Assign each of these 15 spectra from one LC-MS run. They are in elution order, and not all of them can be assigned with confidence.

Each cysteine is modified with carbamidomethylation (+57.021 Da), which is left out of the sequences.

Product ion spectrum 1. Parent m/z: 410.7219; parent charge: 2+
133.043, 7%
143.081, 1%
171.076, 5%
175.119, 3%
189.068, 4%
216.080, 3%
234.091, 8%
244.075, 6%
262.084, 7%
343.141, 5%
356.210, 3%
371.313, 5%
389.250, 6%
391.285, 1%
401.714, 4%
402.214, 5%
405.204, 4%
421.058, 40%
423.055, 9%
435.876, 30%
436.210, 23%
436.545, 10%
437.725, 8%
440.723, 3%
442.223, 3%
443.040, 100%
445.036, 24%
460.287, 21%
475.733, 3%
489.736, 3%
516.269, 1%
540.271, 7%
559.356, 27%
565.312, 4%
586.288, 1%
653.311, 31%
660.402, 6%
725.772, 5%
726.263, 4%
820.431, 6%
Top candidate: M(ox)NVALTR
Probability: 99%
Explained peaks:
175.12: y1
389.25: y3
460.29: y4
559.36: y5
262.08: b2
244.08: b2-H2O
343.14: b3-H2O
234.09: a2
401.71: parent-H2O²⁺
820.43: parent

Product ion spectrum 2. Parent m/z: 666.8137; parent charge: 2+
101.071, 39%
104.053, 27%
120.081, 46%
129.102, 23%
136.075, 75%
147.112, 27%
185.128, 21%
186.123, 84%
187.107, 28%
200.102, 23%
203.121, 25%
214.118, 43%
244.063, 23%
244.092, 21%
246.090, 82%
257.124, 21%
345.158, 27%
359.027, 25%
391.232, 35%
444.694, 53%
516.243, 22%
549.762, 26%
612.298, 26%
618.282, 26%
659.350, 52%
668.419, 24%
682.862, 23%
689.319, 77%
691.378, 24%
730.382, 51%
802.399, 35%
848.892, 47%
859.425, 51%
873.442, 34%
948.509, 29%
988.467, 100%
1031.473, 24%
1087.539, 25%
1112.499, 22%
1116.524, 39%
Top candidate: MNVEEAGGEALGR
Probability: 90%
Explained peaks:
659.35: y7
730.38: y8
859.43: y9
988.47: y10
1087.54: y11
246.09: b2
345.16: b3
244.09: internal-GGE
104.05: Imm-M
Likely interfering peptide: NVQDAIADAEQR/2 at m/z 665.32, with b2 214.12, y5 618.28, y6 689.32, y7 802.40, y8 873.44, y10 1116.52

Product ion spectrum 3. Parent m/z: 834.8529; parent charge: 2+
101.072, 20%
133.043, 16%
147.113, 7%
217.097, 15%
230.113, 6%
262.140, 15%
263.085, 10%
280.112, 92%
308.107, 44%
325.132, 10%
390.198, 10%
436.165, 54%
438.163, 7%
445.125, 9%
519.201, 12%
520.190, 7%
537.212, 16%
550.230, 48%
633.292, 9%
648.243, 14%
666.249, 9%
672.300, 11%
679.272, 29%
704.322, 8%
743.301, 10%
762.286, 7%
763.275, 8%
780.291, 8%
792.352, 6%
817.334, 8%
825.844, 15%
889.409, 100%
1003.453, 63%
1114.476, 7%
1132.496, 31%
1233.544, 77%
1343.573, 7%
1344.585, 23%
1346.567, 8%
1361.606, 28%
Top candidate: CFQTENPLECQDK
Probability: 99%
Explained peaks:
147.11: y1
262.14: y2
390.20: y3
550.23: y4
679.27: y5
792.35: y6
889.41: y7
1003.45: y8
1132.50: y9
1233.54: y10
1361.61: y11
308.11: b2
436.17: b3
537.21: b4
666.25: b5
780.29: b6
1114.48: y9-H2O
1344.59: y11-NH3
672.30: y11-H2O²⁺
519.20: b4-H2O
520.19: b4-NH3
648.24: b5-H2O
762.29: b6-H2O
763.28: b6-NH3
133.04: a1
280.11: a2
825.84: parent-H2O²⁺
230.11: internal-QT
743.30: internal-PLECQD
101.07: Imm-Q

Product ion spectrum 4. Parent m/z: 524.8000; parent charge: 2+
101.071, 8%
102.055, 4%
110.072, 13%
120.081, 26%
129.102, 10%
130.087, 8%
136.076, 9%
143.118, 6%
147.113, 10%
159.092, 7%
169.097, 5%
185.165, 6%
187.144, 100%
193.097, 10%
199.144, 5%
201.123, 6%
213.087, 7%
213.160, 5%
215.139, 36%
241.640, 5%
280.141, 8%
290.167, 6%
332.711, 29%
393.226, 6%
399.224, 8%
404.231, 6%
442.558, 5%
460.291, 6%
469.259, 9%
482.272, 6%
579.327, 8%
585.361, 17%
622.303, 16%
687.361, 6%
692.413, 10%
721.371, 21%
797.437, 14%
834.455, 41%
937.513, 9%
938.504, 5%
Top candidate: TIIVSMWAK
Probability: 99%
Explained peaks:
147.11: y1
404.23: y3
622.30: y5
721.37: y6
834.46: y7
215.14: b2
129.10: y1-H2O
130.09: y1-NH3
201.12: y2-NH3
187.14: a2
185.17: internal-IV-CO
213.16: internal-IV
159.09: Imm-W

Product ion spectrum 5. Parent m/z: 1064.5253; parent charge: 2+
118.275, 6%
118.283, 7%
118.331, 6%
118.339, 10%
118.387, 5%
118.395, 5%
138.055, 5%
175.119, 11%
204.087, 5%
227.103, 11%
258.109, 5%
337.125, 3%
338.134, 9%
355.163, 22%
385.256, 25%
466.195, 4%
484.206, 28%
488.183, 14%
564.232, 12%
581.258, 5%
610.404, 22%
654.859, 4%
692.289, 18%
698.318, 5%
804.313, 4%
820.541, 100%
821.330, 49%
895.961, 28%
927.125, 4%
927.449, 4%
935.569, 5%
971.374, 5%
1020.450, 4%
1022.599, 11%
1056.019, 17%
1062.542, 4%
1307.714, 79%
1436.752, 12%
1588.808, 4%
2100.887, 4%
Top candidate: (pyro)-QPEPEQEPGMSDPLPKPLR
Probability: 99%
Explained peaks:
175.12: y1
385.26: y3
610.40: y5
820.54: y7
935.57: y8
1022.60: y9
1307.71: y12
1436.75: y13
895.96: y16²⁺
338.13: b3
564.23: b5
692.29: b6
821.33: b7
1056.02: parent-NH3²⁺
227.10: internal-PE
258.11: internal-EQ
355.16: internal-PEQ
484.21: internal-EPEQ
488.18: internal-PGMSD
581.26: internal-PEPEQ

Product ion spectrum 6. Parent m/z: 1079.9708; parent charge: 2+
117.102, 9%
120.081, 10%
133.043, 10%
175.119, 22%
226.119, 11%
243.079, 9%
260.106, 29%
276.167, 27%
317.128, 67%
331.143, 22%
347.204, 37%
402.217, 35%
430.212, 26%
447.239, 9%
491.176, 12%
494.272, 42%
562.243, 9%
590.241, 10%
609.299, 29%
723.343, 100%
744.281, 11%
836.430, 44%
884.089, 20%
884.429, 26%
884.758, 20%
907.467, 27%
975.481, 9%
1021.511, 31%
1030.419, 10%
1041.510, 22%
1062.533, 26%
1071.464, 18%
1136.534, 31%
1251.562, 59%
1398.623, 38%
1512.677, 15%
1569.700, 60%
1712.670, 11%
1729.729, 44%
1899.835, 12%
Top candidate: VCGLCGNFDDNAINDFATR
Probability: 99%
Explained peaks:
175.12: y1
276.17: y2
347.20: y3
494.27: y4
609.30: y5
723.34: y6
836.43: y7
907.47: y8
1021.51: y9
1136.53: y10
1251.56: y11
1398.62: y12
1512.68: y13
1569.70: y14
1729.73: y15
1899.84: y17
260.11: b2
317.13: b3
430.21: b4
590.24: b5
744.28: b7-NH3
402.22: a4
1071.46: parent-NH3²⁺
331.14: internal-CGL
491.18: internal-CGLC
120.08: Imm-F
133.04: Imm-C(cam)

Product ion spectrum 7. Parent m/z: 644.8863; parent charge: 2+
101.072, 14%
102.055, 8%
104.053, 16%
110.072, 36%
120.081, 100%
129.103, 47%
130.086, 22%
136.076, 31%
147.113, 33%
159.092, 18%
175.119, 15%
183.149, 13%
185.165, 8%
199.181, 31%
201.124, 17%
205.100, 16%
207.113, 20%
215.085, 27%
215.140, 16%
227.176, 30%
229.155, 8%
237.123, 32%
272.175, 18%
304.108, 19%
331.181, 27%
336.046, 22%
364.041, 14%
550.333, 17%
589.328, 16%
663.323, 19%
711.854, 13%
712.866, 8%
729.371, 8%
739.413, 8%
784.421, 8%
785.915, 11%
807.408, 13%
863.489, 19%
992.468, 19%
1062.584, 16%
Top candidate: none found

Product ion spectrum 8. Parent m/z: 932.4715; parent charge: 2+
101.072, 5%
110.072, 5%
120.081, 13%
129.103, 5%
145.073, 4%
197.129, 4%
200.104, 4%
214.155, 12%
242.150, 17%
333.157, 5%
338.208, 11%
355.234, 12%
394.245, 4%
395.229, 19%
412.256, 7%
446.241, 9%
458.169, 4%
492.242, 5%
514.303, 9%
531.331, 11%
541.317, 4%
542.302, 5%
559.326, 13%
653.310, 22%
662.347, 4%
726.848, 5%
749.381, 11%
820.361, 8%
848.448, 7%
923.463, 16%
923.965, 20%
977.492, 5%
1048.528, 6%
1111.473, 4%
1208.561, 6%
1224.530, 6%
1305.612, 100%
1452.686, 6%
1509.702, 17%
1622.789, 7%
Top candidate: QLLGFPCAEVSGLSTER
Probability: 99%
Explained peaks:
492.24: y4
662.35: y6
749.38: y7
848.45: y8
977.49: y9
1048.53: y10
1208.56: y11
1305.61: y12
653.31: y12²⁺
1452.69: y13
726.85: y13²⁺
1509.70: y14
1622.79: y15
242.15: b2
355.23: b3
412.26: b4
559.33: b5
338.21: b3-NH3
394.25: b4-H2O
395.23: b4-NH3
541.32: b5-H2O
542.30: b5-NH3
101.07: a1
214.16: a2
531.33: a5
923.46: parent-H2O²⁺
458.17: internal-PCAE
120.08: Imm-F
923.97: parent-H2O²⁺ iso1

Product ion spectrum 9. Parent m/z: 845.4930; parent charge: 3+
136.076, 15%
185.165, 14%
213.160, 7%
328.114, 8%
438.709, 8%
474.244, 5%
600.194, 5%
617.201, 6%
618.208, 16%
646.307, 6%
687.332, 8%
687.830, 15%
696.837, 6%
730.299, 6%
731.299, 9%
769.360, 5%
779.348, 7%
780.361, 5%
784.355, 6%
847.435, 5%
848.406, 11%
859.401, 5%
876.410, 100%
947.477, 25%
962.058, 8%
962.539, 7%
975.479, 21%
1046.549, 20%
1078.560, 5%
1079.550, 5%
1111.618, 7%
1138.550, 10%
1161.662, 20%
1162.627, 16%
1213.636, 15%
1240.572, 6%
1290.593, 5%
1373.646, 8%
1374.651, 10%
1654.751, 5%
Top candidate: VITANILQLQVKPSANDQELLVK
Probability: 60%
Runners-up: other - 40%
Explained peaks:
1213.64: y11
962.06: y17²⁺
1161.66: y21²⁺
213.16: b2
185.17: a2

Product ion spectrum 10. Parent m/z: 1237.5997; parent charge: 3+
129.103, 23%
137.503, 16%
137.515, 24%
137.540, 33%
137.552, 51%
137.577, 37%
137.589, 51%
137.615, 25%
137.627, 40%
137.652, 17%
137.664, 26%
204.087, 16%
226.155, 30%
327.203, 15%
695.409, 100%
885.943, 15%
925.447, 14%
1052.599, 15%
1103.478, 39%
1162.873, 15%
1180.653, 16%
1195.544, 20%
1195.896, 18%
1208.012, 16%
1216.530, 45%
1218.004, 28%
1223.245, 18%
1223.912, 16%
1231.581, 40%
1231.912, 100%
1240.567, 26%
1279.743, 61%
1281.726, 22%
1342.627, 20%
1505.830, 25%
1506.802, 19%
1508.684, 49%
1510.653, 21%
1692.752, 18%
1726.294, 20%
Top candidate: KPTPASIPLFQVPEPVTSCEAYEEDRETFMNK
Probability: 90%
Explained peaks:
925.45: y7
1103.48: y18²⁺
1216.53: y20²⁺
1508.68: y25²⁺
226.16: b2
327.20: b3
695.41: b7
1052.60: b10
1180.65: b11
1279.74: b12
1505.83: b14
129.10: y1-H2O
1208.01: y20-NH3²⁺
1231.58: parent-H2O³⁺
1231.91: parent-NH3³⁺

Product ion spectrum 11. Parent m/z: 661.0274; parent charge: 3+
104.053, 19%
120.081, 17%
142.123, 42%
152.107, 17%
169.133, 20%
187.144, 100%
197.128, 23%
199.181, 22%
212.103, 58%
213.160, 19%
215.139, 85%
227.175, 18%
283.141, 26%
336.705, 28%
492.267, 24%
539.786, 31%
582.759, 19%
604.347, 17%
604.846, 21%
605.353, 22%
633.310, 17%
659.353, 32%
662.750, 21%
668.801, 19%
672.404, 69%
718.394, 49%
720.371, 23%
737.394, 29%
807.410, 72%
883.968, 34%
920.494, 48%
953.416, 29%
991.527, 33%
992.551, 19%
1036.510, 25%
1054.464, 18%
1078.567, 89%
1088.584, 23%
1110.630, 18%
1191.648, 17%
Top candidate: LTVTMPHIDGMLPVISTR
Probability: 60%
Runners-up: other - 40%
Explained peaks:
672.40: y6
336.71: y6²⁺
1088.58: y10
718.39: y13²⁺
883.97: y16²⁺
215.14: b2
197.13: b2-H2O
187.14: a2
104.05: Imm-M

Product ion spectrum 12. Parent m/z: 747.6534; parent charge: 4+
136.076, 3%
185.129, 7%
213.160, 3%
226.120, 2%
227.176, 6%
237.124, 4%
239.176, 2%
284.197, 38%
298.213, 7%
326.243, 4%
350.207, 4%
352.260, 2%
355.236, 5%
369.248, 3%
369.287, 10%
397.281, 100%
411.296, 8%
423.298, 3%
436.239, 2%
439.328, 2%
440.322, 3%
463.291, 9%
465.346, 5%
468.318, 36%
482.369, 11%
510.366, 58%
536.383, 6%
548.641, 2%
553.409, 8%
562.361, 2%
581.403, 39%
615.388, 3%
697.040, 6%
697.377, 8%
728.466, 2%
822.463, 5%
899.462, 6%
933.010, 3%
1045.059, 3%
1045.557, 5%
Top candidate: HKLDELYPQGYPESVIQHLGYLFLK
Probability: 60%
Runners-up: other - 40%
Explained peaks:
822.46: y14²⁺
548.64: y14³⁺
1045.06: y18²⁺
697.04: y18³⁺
899.46: b7
136.08: Imm-Y
697.38: y18³⁺ iso1
1045.56: y18²⁺ iso1

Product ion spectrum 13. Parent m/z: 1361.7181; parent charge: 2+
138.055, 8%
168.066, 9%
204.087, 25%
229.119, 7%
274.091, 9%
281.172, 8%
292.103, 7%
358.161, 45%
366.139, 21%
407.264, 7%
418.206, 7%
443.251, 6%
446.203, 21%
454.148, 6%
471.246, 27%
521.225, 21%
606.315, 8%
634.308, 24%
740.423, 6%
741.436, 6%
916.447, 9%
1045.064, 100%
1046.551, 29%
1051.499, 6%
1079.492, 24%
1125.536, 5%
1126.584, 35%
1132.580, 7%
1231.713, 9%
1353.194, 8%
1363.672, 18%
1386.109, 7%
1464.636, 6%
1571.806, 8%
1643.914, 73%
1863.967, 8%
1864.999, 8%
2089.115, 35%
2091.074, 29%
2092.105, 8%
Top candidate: LDELYPQGYPESVIQHLGYLFLK
Probability: 90%
Explained peaks:
407.26: y3
740.42: y6
1231.71: y10
1643.91: y14
1863.97: y16
2089.12: y18
1045.06: y18²⁺
1126.58: y19²⁺
229.12: b2
358.16: b3
471.25: b4
634.31: b5
916.45: b8
1079.49: b9
443.25: a4
606.32: a5
1353.19: parent-NH3²⁺
446.20: internal-YPQG
521.23: internal-DELY

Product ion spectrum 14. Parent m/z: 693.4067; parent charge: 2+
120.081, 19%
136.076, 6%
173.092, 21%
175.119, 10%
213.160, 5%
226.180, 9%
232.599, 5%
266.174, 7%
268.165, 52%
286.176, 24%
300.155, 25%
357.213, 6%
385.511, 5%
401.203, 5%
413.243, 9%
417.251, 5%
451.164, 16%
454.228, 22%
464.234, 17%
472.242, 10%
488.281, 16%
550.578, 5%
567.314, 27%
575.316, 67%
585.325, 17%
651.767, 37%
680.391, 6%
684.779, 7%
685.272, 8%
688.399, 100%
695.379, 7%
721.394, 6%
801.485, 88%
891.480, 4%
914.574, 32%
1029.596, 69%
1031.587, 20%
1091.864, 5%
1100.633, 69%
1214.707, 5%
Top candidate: ATIADLILSALER
Probability: 99%
Explained peaks:
175.12: y1
417.25: y3
488.28: y4
575.32: y5
688.40: y6
801.49: y7
914.57: y8
1029.60: y9
1100.63: y10
173.09: b2
286.18: b3
357.21: b4
472.24: b5
585.33: b6
268.17: b3-H2O
454.23: b5-H2O
567.31: b6-H2O
680.39: b7-H2O
300.16: internal-IAD
401.20: internal-TIAD
413.24: internal-IADL

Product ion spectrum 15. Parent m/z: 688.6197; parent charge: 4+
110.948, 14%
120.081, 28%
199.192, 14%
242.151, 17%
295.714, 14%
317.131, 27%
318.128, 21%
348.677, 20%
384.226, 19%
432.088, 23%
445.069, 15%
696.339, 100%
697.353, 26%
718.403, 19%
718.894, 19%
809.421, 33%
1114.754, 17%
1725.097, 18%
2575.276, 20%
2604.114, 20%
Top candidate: AAVAAVLSPEEFMVLLDSVLPESAHR
Probability: 60%
Runners-up: other - 40%
Explained peaks:
348.68: y6²⁺
718.40: y13²⁺
242.15: b3
384.23: b5
120.08: Imm-F

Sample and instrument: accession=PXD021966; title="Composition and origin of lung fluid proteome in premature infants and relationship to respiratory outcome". Derived from Homo sapiens. The sample: material: tracheal aspirate; clinical group: intubated premature infant with lung injury. Digested with trypsin. Precursors were fragmented using HCD; instrument: Q Exactive.